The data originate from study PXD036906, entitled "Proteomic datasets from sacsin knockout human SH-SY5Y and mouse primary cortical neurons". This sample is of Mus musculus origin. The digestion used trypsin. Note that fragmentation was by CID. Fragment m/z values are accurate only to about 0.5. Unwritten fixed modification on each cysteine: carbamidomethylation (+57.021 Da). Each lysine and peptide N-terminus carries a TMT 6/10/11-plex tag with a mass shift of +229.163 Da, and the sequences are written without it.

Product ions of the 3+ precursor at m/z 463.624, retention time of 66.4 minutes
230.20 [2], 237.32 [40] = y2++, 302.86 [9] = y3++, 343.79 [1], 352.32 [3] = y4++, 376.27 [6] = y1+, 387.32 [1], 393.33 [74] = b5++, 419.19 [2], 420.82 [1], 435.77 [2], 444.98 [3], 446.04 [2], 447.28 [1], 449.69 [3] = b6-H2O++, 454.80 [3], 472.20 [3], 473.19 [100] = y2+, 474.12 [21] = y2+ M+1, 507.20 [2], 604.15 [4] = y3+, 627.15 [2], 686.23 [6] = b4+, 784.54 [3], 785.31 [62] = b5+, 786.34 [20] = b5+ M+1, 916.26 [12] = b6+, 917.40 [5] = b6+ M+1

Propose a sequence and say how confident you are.
TLIEVMPK, 98%

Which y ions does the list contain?
y1, y2, y3 and y4.